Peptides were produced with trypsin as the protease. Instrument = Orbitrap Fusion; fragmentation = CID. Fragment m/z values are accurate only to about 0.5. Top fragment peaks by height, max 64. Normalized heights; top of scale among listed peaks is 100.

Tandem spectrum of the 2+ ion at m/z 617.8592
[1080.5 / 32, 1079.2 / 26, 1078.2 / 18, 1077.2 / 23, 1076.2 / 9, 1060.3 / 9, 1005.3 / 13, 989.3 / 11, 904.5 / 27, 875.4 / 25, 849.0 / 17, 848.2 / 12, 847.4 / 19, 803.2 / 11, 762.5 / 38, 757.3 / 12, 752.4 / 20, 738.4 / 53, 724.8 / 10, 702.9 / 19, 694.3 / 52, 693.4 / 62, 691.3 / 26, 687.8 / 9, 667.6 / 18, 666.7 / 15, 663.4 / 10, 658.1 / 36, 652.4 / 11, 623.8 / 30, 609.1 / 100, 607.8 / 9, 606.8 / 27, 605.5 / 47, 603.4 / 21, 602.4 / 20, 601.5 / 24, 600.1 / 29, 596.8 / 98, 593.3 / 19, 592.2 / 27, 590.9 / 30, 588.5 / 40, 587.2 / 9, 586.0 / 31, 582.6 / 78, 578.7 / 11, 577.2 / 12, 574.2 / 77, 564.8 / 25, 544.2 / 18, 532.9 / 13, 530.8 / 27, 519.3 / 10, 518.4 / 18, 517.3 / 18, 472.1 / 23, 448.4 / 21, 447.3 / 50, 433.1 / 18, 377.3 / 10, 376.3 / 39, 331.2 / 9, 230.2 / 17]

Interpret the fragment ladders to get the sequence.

Neutral mass 1233.704 Da (precursor m/z 617.8592, 2+).

From the C-terminus, the y series, with water plus one proton (19.018) as its origin:
y? 544.2: +525.2 = a gap that this step does not resolve
y? 757.3: +213.1 = possibly G + R, or N + V
y? 904.5: +147.2 = F
The gap from the last y ion to the whole peptide (MH+) is 330.2, which corresponds to T with the terminal +229.16

From the N-terminus, the b series, with one proton (1.007) as its origin:
b1 331.2: +330.2 = T with the terminal +229.16
b3 592.2: +261.0 = possibly C(+57.02) + T, or F + N, or M(+15.99) + N
b4 691.3: +99.1 = V
b5 762.5: +71.2 = A
b6 875.4: +112.9 = L/I
From: last b ion; to: whole peptide (MH+ - H2O); difference: 341.3 = a gap that this step does not resolve

The complement of y 757.3 lies 113.8 from b 592.2: N

Together the steps give [+229.1629]-TFNVAL<gap 341.3>, with each open stretch written as its mass. L = Leu or Ile.

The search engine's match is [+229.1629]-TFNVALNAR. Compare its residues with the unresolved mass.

341.3 = NAR (calculated 341.181)
The peptide's calculated mass is 1233.703 Da.

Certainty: 99%
Assignments: 544.2 [y5+], 757.3 [y7+], 904.5 [y8+], 331.2 [b1+], 592.2 [b3+], 691.3 [b4+], 762.5 [b5+], 875.4 [b6+], 574.2 [b3-H2O+], 609.1 [precursor-H2O++]